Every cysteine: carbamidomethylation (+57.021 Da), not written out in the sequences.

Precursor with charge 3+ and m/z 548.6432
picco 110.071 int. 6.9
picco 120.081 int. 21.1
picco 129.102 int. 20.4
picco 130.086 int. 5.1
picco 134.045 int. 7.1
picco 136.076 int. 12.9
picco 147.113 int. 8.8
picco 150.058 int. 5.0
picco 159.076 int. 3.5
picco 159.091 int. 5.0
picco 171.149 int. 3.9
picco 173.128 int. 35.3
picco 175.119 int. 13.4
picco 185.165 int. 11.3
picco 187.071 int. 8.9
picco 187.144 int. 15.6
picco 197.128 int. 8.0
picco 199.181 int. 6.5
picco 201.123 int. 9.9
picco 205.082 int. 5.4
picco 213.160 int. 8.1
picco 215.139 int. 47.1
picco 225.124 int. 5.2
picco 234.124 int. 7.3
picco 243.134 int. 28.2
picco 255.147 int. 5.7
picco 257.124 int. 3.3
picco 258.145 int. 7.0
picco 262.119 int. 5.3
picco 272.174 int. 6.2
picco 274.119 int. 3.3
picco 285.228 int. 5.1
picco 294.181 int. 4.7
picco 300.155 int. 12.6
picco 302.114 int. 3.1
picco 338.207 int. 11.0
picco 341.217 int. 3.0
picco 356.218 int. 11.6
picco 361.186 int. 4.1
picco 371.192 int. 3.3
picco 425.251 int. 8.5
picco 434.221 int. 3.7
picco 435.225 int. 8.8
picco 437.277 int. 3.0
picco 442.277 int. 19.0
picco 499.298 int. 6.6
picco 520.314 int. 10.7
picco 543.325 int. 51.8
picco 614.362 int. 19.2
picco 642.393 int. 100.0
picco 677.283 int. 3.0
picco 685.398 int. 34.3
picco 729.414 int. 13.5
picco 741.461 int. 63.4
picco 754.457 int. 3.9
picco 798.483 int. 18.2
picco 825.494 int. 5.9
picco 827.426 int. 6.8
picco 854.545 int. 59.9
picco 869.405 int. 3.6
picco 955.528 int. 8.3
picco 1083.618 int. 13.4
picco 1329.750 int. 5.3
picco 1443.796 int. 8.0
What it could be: {"TVNFVKKYQELFK": 0.99}
PTMs: none | Formula: C79H122N18O20 | Calculated monoisotopic mass: 1642.9083 Da | Precursor error: -0.3 ppm | Matched intensity: 18% | Bond coverage: 7 of 12
Ion assignments:
picco 110.071 int. 6.9 "?"
picco 120.081 int. 21.1 "Imm-F"
picco 129.102 int. 20.4 "y1-H2O"
picco 130.086 int. 5.1 "y1-NH3"
picco 134.045 int. 7.1 "?"
picco 136.076 int. 12.9 "Imm-Y"
picco 147.113 int. 8.8 "y1"
picco 150.058 int. 5.0 "?"
picco 159.076 int. 3.5 "?"
picco 159.091 int. 5.0 "?"
picco 171.149 int. 3.9 "?"
picco 173.128 int. 35.3 "a2"
picco 175.119 int. 13.4 "?"
picco 185.165 int. 11.3 "?"
picco 187.071 int. 8.9 "?"
picco 187.144 int. 15.6 "?"
picco 197.128 int. 8.0 "?"
picco 199.181 int. 6.5 "?"
picco 201.123 int. 9.9 "b2"
picco 205.082 int. 5.4 "?"
picco 213.160 int. 8.1 "?"
picco 215.139 int. 47.1 "?"
picco 225.124 int. 5.2 "?"
picco 234.124 int. 7.3 "?"
picco 243.134 int. 28.2 "?"
picco 255.147 int. 5.7 "?"
picco 257.124 int. 3.3 "?"
picco 258.145 int. 7.0 "?"
picco 262.119 int. 5.3 "?"
picco 272.174 int. 6.2 "?"
picco 274.119 int. 3.3 "?"
picco 285.228 int. 5.1 "?"
picco 294.181 int. 4.7 "y2"
picco 300.155 int. 12.6 "?"
picco 302.114 int. 3.1 "?"
picco 338.207 int. 11.0 "?"
picco 341.217 int. 3.0 "?"
picco 356.218 int. 11.6 "?"
picco 361.186 int. 4.1 "?"
picco 371.192 int. 3.3 "?"
picco 425.251 int. 8.5 "?"
picco 434.221 int. 3.7 "?"
picco 435.225 int. 8.8 "?"
picco 437.277 int. 3.0 "?"
picco 442.277 int. 19.0 "?"
picco 499.298 int. 6.6 "?"
picco 520.314 int. 10.7 "?"
picco 543.325 int. 51.8 "?"
picco 614.362 int. 19.2 "?"
picco 642.393 int. 100.0 "?"
picco 677.283 int. 3.0 "?"
picco 685.398 int. 34.3 "?"
picco 729.414 int. 13.5 "?"
picco 741.461 int. 63.4 "?"
picco 754.457 int. 3.9 "?"
picco 798.483 int. 18.2 "?"
picco 825.494 int. 5.9 "?"
picco 827.426 int. 6.8 "y6"
picco 854.545 int. 59.9 "?"
picco 869.405 int. 3.6 "?"
picco 955.528 int. 8.3 "y7"
picco 1083.618 int. 13.4 "y8"
picco 1329.750 int. 5.3 "y10"
picco 1443.796 int. 8.0 "y11"

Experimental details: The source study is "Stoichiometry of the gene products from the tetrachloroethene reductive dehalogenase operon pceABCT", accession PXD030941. Peptides were produced with trypsin as the protease. The instrument used was Orbitrap Exploris 480.